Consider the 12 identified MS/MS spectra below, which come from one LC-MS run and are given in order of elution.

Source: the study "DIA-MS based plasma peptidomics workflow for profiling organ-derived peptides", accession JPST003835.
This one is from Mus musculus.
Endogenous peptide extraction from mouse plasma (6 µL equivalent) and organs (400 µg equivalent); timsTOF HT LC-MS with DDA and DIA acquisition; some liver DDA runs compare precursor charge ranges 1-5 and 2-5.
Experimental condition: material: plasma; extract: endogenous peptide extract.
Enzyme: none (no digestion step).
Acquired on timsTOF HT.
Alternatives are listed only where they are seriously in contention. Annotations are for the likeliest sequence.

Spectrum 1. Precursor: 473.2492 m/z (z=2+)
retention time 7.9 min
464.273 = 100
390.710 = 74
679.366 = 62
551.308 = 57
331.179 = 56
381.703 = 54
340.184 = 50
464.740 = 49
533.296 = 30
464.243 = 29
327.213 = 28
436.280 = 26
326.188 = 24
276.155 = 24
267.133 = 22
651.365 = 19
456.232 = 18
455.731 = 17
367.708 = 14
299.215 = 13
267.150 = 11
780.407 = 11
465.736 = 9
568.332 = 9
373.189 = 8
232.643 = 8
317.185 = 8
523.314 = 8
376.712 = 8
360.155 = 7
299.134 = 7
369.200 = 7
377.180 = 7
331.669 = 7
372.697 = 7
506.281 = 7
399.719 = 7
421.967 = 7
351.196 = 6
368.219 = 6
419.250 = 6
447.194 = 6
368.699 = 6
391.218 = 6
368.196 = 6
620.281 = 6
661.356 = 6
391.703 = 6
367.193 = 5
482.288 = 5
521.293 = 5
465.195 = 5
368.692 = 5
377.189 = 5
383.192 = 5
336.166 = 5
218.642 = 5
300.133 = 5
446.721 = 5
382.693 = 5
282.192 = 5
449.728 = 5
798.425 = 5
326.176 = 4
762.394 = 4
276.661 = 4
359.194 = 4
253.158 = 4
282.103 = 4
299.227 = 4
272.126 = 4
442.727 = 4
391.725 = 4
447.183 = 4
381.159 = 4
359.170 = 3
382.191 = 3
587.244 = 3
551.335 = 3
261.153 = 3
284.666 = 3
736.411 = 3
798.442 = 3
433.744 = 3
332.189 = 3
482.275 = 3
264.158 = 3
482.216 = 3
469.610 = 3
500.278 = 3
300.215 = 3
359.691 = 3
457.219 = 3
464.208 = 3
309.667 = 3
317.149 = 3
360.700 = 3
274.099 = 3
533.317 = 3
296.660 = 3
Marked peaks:
b4	464.273
b7(2+)	390.710
b6	679.366
b5	551.308
b6-18(2+)	331.179
b7-18(2+)	381.703
b6(2+)	340.184
precursor-17(2+)	464.740
b5-18	533.296
precursor-18(2+)	464.243
b3	327.213
a4	436.280
b5(2+)	276.155
y2	267.133
a6	651.365
a3	299.215
b5-18(2+)	267.150
b7	780.407
b4(2+)	232.643
y3-18	377.180
b6-17(2+)	331.669
b6-18	661.356
y4-17	465.195
b7-18	762.394
b7-17(2+)	382.191
y4	482.216
y4-18	464.208
Leading candidate: RGLHSQTF
Probability correct: 0.85
Mods: none | Formula: C41H64N14O12 | Backbone bonds with an ion: 5 of 7 | Neutral mass: 944.484 Da | Residues the ladder does not order: R1-L3

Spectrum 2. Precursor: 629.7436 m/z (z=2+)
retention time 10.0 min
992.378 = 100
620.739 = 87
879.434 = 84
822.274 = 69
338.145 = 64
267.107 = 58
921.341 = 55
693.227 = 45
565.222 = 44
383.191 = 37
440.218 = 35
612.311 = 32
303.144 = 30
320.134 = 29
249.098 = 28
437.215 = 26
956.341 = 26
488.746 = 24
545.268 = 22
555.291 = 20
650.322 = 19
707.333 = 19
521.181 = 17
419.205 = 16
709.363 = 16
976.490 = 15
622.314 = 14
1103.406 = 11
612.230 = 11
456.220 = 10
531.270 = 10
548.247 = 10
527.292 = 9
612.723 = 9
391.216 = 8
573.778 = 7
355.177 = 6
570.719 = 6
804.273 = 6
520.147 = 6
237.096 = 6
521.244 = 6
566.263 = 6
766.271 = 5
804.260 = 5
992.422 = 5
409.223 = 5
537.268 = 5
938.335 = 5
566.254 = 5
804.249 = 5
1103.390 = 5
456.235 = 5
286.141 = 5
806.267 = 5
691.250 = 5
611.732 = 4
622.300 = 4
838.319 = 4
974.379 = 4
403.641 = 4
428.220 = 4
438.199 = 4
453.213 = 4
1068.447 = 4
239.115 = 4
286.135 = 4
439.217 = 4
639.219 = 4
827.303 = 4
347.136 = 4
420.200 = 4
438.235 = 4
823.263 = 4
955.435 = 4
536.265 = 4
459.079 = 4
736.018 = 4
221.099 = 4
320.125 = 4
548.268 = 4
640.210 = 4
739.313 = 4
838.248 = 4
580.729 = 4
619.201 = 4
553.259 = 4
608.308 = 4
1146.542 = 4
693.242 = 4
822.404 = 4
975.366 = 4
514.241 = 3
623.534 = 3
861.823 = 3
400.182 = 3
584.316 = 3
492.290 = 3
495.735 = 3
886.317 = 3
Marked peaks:
y9	992.378
precursor-18(2+)	620.739
y7	822.274
b3	338.145
b2	267.107
y8	921.341
y6	693.227
y10(2+)	565.222
y2	303.144
b3-18	320.134
b2-18	249.098
b4	437.215
b9	956.341
y4	521.181
b4-18	419.205
b10	1103.406
b5-18	548.247
y7-18	804.260
b9-18	938.335
b5	566.254
internal-VEG	286.141
a2	239.115
Leading candidate: EHAVEGDCDFH
Probability correct: 0.99
Mods: none | Formula: C52H71N15O20S | Backbone bonds with an ion: 8 of 10 | Neutral mass: 1257.473 Da | Residues the ladder does not order: G6-D7, C8-D9

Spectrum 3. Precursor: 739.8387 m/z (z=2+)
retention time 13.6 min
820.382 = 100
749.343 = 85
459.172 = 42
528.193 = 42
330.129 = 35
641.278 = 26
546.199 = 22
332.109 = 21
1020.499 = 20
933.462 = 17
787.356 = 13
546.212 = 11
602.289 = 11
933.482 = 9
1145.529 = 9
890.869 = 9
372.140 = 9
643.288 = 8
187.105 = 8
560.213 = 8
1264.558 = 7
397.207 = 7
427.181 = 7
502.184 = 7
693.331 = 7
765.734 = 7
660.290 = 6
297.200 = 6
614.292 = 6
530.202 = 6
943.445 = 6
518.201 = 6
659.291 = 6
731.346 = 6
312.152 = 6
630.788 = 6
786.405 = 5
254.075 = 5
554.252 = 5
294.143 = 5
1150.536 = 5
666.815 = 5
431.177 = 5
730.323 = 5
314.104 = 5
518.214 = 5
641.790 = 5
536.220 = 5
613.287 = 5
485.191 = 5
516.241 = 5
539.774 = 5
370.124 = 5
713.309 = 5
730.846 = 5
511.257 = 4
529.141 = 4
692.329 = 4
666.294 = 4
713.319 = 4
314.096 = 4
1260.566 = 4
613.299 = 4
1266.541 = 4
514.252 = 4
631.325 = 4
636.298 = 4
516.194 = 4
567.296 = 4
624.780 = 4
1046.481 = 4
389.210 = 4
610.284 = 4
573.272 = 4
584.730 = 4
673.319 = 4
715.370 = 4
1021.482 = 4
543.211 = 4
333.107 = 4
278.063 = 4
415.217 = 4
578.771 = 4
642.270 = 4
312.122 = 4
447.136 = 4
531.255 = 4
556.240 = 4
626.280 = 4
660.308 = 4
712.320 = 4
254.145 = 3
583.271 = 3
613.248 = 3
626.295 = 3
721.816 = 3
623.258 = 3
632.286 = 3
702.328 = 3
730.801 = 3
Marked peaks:
y8	820.382
y7	749.343
b4	459.172
b5-18	528.193
b3	330.129
b6-18	641.278
b5	546.199
internal-DES	332.109
y10	1020.499
y9	933.462
b8	787.356
b11	1145.529
a2	187.105
y12	1264.558
b9	943.445
b6	659.291
y7-18	731.346
b12(2+)	630.788
a4	431.177
b7	730.323
y5-18	518.214
y5	536.220
y6	692.329
b13(2+)	666.294
internal-DES-18	314.096
b12	1260.566
b11(2+)	573.272
y13-18(2+)	673.319
b3-18	312.122
b7-18	712.320
a7	702.328
Leading candidate: DVDESIAGRTTDAE
Probability correct: 0.99
Mods: none | Formula: C58H95N17O28 | Backbone bonds with an ion: 11 of 13 | Neutral mass: 1477.663 Da | Residues the ladder does not order: D1-V2

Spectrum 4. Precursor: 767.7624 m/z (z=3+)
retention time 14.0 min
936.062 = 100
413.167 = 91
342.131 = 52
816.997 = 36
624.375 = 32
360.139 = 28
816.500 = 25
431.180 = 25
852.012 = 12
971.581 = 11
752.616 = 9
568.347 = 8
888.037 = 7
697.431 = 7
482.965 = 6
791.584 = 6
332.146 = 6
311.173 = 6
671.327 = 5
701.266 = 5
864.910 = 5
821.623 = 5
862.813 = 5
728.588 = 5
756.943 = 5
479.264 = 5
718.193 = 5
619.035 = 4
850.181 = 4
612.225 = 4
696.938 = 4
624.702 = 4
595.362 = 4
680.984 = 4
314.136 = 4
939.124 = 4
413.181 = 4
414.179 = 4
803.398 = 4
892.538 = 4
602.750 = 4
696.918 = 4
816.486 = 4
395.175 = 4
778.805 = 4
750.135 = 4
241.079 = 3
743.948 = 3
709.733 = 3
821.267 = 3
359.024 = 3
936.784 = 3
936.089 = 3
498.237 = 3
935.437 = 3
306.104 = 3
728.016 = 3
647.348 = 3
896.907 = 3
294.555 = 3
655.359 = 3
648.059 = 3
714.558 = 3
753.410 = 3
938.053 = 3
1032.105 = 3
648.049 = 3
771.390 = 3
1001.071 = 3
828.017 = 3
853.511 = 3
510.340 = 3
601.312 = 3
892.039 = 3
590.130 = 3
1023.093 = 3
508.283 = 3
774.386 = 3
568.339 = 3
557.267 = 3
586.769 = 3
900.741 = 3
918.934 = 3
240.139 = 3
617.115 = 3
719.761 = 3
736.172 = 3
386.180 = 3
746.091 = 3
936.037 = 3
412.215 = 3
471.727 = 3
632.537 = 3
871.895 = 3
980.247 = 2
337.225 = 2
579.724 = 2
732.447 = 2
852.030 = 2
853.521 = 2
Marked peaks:
y19(2+)	936.062
b4-18	413.167
b3-18	342.131
y16(2+) M+1	816.997
b3	360.139
y16(2+)	816.500
b4	431.180
y17(2+)	852.012
y20(2+)	971.581
a3	332.146
internal-APAA	311.173
internal-PAAPAA	479.264
y13(2+)	696.938
b2-18	241.079
y20(3+)	648.059
y14(2+)	732.447
Leading candidate: (ac)-SETAPAAPAAPAPVEKTPVKKKA
Probability correct: 0.90
Mods: acetylation on the N-terminus | Formula: C103H173N27O32 | Backbone bonds with an ion: 6 of 22 | Neutral mass: 2300.265 Da | Residues the ladder does not order: S1-T3, P5-A6, P8-A9, P11-A23

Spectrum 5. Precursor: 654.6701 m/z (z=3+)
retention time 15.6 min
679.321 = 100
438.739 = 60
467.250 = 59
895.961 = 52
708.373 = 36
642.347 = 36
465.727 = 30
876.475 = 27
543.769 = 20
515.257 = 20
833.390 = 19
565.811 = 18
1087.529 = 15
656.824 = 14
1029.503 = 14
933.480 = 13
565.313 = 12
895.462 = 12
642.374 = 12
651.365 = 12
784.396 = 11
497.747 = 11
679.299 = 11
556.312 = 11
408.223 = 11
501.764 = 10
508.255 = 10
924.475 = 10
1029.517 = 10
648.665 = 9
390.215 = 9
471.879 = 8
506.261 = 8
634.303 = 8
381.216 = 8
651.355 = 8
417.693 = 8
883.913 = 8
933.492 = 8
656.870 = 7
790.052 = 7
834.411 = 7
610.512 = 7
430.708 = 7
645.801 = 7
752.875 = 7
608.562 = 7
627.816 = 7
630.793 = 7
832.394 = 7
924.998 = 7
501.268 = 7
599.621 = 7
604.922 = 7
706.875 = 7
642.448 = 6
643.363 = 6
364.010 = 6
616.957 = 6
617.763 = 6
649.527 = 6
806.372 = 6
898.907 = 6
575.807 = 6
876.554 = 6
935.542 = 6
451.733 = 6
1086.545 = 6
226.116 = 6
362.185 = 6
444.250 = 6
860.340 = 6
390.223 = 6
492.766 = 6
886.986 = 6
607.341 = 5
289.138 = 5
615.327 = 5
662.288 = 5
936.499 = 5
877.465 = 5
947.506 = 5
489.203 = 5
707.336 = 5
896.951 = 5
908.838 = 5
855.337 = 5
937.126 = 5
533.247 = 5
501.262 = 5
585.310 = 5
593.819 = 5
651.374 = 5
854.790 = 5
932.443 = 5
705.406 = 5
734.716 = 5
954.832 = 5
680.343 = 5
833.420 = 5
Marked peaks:
b7	679.321
y10(2+)	438.739
y11(2+)	467.250
y8	708.373
y15(2+)	642.347
b10(2+)	465.727
y10	876.475
b12(2+)	543.769
b11(2+)	515.257
b9	833.390
y13(2+)	565.313
b20(2+)	895.462
internal-PGPVG	408.223
b11	1029.517
precursor-18(3+)	648.665
y9(2+)	390.215
b11-18(2+)	506.261
y7	651.355
y11	933.492
b14(2+)	627.816
b12	1086.545
b7-17	662.288
b5-18	533.247
y14-17(2+)	585.310
y14(2+)	593.819
Leading candidate: LHGDQGAPGPVGPAGPRGPAGP
Probability correct: 0.90
Mods: none | Formula: C85H132N28O26 | Backbone bonds with an ion: 10 of 21 | Neutral mass: 1960.988 Da | Residues the ladder does not order: L1-A7, P16-A20, G21-P22

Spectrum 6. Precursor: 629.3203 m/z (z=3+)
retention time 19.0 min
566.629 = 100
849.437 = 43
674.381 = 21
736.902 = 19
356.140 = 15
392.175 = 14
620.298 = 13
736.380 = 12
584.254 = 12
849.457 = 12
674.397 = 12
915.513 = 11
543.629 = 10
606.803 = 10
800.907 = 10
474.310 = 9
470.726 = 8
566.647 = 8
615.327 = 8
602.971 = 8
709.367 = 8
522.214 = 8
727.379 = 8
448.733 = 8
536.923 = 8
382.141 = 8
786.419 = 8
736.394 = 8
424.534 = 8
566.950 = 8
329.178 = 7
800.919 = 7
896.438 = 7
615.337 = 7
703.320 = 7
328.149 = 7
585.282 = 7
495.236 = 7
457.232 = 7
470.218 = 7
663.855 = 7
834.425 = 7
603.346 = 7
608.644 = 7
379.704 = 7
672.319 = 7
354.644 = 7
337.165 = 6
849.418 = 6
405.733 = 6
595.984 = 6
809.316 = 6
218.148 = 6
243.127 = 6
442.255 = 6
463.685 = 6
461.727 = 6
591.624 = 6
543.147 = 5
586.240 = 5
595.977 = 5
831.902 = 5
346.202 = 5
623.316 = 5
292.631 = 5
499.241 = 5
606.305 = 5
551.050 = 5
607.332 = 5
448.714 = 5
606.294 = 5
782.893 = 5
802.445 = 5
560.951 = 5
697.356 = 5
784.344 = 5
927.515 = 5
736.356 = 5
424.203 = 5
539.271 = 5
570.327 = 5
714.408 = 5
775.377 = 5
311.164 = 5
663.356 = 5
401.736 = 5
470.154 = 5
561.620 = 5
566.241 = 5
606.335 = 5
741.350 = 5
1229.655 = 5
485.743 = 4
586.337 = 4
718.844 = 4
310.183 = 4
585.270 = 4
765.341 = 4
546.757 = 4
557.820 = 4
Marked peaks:
y15(3+)	566.629
y15(2+)	849.437
y6	674.381
internal-PEEID	584.254
y8	915.513
y11-17(2+)	606.803
y14(2+)	800.907
y4	474.310
y11(2+)	615.327
y13-18(2+)	727.379
y13(2+)	736.394
y3-17	329.178
y12-17(2+) M+1	663.855
y5	603.346
y2	218.148
y3	346.202
precursor-18(3+)	623.316
y7	802.445
y12-17(2+)	663.356
y11	1229.655
y10(2+)	557.820
Leading candidate: TSPEEIDAQLQAEKQKA
Probability correct: 0.99
Mods: none | Formula: C79H132N22O31 | Backbone bonds with an ion: 12 of 16 | Neutral mass: 1884.939 Da | Residues the ladder does not order: T1-S2, E5-I6, A8-Q9, K16-A17

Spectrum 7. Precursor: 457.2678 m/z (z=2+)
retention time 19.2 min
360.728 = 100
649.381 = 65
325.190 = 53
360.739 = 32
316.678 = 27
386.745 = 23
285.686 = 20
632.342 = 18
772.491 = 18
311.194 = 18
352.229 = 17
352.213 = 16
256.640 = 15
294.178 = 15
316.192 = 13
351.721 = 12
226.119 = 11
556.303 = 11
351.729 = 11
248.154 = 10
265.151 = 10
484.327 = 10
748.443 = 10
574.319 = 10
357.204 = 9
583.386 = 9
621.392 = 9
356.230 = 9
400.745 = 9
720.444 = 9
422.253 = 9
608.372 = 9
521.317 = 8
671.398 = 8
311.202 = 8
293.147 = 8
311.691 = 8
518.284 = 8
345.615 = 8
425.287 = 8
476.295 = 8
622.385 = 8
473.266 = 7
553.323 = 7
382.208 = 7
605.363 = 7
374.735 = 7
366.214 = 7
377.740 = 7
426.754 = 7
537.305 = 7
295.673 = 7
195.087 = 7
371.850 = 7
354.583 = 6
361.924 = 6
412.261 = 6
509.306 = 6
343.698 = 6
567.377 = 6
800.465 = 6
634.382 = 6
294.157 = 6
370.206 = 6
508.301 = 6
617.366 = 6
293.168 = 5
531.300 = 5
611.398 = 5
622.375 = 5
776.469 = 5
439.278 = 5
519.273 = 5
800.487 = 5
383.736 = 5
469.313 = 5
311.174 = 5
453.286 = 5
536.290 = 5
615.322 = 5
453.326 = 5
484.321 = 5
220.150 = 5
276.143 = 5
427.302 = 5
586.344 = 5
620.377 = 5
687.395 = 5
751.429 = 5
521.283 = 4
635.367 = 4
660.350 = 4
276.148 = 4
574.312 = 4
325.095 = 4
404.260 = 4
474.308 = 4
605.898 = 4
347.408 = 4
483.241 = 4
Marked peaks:
b6	649.381
b6(2+)	325.190
b6-17(2+)	316.678
b6-17	632.342
b6-18(2+)	316.192
y2	265.151
b7	748.443
internal-KNL	356.230
b4	422.253
b5-18	518.284
b7-17(2+)	366.214
b2	195.087
b3	294.157
a5	508.301
y7	776.469
b5-17	519.273
b5	536.290
b3-18	276.143
y5	620.377
Leading candidate: HGVKNLVF
Probability correct: 0.99
Mods: none | Formula: C43H68N12O10 | Backbone bonds with an ion: 7 of 7 | Neutral mass: 912.521 Da | Residues the ladder does not order: none

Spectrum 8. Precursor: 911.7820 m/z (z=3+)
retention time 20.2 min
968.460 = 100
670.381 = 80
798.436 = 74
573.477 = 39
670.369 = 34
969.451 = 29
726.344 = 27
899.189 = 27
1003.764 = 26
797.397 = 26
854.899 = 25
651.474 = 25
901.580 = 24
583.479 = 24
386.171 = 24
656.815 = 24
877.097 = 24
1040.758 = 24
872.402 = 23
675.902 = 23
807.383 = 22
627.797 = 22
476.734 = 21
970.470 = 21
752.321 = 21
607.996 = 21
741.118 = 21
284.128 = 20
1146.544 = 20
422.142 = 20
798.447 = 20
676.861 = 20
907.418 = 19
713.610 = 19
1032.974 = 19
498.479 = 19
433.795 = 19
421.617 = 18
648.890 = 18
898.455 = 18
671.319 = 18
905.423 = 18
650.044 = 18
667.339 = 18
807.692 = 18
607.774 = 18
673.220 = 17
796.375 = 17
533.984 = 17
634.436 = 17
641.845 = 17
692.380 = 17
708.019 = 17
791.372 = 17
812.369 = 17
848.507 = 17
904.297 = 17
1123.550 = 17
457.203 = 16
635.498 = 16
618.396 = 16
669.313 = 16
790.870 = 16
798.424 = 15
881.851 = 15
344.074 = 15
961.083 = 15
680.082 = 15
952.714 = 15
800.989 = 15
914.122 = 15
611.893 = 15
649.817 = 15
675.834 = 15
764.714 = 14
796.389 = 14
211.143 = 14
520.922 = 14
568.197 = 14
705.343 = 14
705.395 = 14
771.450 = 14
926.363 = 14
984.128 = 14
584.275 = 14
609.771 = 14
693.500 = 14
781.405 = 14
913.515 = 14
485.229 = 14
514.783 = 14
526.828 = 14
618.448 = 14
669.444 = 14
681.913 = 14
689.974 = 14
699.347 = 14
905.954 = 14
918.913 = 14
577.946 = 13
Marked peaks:
y6	670.381
y7	798.436
y14-17(2+)	797.397
b8-17	907.418
b6	667.339
y11(2+)	641.845
b10	1123.550
b7	796.389
b2	211.143
y7-17	781.405
Leading candidate: LPEQAQEQAQEQAQEQVQPKPLES
Probability correct: 0.90
Mods: none | Formula: C115H185N33O44 | Backbone bonds with an ion: 7 of 23 | Neutral mass: 2732.324 Da | Residues the ladder does not order: L1-P2, E3-Q6, Q8-Q10, E11-A13, Q14-V17, P19-S24

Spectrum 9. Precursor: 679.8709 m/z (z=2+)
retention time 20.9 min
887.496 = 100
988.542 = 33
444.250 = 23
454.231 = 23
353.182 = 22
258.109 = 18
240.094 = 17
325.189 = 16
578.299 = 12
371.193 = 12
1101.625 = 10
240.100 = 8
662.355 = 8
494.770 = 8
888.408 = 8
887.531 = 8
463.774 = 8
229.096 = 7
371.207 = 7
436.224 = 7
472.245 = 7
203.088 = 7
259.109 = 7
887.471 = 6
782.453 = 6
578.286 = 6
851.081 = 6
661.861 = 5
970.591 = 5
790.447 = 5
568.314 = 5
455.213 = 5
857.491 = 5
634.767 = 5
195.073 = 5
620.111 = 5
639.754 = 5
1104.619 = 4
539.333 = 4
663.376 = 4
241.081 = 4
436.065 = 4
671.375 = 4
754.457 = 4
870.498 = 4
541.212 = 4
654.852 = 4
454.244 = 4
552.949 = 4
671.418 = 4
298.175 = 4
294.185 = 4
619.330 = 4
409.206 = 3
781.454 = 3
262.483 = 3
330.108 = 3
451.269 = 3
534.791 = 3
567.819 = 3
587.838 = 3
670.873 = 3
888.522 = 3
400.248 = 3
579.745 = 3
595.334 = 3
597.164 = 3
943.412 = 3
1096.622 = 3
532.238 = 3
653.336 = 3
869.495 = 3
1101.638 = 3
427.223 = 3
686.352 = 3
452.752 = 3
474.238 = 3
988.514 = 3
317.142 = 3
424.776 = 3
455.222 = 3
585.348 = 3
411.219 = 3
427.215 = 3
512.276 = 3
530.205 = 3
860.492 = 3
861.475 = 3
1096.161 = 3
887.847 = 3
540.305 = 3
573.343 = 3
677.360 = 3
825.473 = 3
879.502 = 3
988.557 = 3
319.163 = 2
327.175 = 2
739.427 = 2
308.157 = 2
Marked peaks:
y9	887.496
y10	988.542
y9(2+)	444.250
b4-18	454.231
b3-18	353.182
b2	258.109
b3	371.193
y11	1101.625
b2-18	240.100
y10(2+)	494.770
b4	472.245
y6	578.286
y8	790.447
b11-17(2+)	568.314
b4-17	455.213
b2-17	241.081
precursor-18(2+) M+1	671.375
b7	781.454
b11-18(2+)	567.819
precursor-18(2+)	670.873
y9-18	869.495
y4-18	317.142
y7	677.360
Leading candidate: EQLTPLVRSAGTS
Probability correct: 0.99
Mods: none | Formula: C57H99N17O21 | Backbone bonds with an ion: 6 of 12 | Neutral mass: 1357.727 Da | Residues the ladder does not order: E1-Q2, R8-S13

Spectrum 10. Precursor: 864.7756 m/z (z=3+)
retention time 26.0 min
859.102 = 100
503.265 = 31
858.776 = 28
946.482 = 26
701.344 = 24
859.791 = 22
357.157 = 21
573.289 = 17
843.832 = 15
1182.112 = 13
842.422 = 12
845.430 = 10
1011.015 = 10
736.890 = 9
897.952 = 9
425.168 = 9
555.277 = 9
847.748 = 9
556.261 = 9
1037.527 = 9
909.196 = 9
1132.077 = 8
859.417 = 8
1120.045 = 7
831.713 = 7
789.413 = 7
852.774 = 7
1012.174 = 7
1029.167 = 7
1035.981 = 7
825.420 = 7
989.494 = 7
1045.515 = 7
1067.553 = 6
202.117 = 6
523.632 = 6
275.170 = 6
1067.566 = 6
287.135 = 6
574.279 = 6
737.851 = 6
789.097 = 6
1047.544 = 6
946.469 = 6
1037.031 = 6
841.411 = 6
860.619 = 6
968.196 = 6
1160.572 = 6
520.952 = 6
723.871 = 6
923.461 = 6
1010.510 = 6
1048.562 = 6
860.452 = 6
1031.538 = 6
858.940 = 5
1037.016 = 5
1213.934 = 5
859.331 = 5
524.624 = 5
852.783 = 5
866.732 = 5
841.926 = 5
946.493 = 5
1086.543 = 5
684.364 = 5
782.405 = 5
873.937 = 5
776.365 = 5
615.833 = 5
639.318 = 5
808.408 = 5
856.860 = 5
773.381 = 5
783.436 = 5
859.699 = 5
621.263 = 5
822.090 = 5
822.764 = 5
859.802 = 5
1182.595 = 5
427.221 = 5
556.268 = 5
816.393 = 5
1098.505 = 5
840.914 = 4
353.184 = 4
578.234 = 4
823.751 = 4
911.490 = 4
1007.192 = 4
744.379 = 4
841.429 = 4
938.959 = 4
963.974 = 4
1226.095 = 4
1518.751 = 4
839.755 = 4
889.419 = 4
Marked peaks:
precursor-17(3+)	859.102
y4	503.265
precursor-18(3+)	858.776
b6	701.344
internal-PMQ	357.157
b5	573.289
y21(2+)	1182.112
y18(2+) M+1	1011.015
y16(2+)	897.952
b5-18	555.277
b5-17	556.261
b19(2+)	1045.515
a2	202.117
y2	275.170
y15(2+)	841.411
y18(2+)	1010.510
b9	1048.562
b19-17(2+)	1037.016
y17(2+)	946.493
y7-17	783.436
y22(3+)	822.090
b8	911.490
y13(2+)	744.379
Leading candidate: QTTELQPLHGEESRADIAIPMQK
Probability correct: 0.90
Mods: none | Formula: C110H182N32O38S | Backbone bonds with an ion: 10 of 22 | Neutral mass: 2591.305 Da | Residues the ladder does not order: T3-L5, E11-I19, P20-M21, Q22-K23

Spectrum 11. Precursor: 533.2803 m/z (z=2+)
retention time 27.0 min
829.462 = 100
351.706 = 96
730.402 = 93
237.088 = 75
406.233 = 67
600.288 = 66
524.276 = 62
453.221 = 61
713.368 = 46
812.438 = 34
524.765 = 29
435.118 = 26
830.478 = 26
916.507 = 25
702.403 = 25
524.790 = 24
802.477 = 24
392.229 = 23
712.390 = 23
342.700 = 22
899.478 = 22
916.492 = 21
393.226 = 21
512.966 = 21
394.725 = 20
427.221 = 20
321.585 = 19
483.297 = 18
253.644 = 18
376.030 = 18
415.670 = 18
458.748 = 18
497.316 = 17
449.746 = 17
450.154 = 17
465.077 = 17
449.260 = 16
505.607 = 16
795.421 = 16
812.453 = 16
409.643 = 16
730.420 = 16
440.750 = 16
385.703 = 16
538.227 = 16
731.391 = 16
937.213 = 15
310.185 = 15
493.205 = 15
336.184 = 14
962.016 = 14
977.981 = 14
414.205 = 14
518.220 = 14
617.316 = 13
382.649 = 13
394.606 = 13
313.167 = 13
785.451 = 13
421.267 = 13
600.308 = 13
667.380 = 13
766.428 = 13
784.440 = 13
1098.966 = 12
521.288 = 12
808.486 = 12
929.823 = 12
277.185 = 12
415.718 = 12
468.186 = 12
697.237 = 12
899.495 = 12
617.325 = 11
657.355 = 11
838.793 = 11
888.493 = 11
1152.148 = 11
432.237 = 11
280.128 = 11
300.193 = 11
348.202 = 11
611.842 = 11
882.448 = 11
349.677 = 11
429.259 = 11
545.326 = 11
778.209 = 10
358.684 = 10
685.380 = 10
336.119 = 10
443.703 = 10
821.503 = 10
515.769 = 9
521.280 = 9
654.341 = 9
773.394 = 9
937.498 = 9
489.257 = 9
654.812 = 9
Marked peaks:
b7	829.462
b6	730.402
y2	237.088
b7-18(2+)	406.233
b5-17	600.288
precursor-18(2+)	524.276
b4-17	453.221
b6-17	713.368
b7-17	812.438
precursor-17(2+)	524.765
b8	916.507
a6	702.403
b6-18	712.390
b8-17	899.478
b8(2+)	458.748
b8-18(2+)	449.746
b5	617.316
internal-QRF	432.237
internal-LVS	300.193
y8	937.498
internal-GQRF	489.257
Leading candidate: QGQRFLVSM
Probability correct: 0.99
Mods: none | Formula: C46H76N14O13S | Backbone bonds with an ion: 5 of 8 | Neutral mass: 1064.546 Da | Residues the ladder does not order: G2-F5

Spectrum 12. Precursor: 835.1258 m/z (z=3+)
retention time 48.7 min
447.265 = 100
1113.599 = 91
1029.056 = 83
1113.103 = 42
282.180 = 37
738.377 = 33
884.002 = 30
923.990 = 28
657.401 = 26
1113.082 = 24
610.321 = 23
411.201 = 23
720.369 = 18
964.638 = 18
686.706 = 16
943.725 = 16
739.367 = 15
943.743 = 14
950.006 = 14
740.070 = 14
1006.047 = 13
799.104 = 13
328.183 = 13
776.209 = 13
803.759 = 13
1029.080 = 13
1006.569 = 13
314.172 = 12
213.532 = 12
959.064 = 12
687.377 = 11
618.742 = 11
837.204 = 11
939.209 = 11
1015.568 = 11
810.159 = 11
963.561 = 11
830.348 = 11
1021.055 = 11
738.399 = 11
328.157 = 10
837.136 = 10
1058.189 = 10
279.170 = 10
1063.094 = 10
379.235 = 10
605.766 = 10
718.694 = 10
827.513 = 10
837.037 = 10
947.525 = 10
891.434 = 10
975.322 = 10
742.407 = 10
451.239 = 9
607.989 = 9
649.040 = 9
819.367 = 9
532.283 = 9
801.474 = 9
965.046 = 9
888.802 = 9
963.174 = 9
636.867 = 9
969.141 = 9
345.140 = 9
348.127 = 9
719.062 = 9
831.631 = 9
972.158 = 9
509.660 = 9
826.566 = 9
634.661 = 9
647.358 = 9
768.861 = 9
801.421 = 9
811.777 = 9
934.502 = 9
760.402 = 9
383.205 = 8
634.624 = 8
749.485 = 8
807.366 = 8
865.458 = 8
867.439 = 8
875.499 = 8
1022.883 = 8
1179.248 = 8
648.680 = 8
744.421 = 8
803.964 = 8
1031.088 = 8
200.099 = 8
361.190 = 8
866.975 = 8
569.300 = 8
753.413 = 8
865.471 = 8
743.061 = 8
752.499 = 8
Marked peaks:
y4	447.265
b21(2+) M+1	1113.599
b19(2+)	1029.056
b21(2+)	1113.103
internal-LPA	282.180
b7	738.377
b17(2+)	923.990
y6	657.401
b6	610.321
internal-PGQQ	411.201
b7-18	720.369
b3	328.183
y2	279.170
internal-PLPA	379.235
y17(2+)	947.525
internal-SEQ	345.140
b9	934.502
b16(2+)	867.439
Leading candidate: VDLPGQQPVSEQAQQKLPLPALF
Probability correct: 0.90
Mods: none | Formula: C114H183N29O34 | Backbone bonds with an ion: 8 of 22 | Neutral mass: 2502.356 Da | Residues the ladder does not order: V1-L3, P4-Q6, P8-V9, S10-K16, P18-L19, P20-A21, L22-F23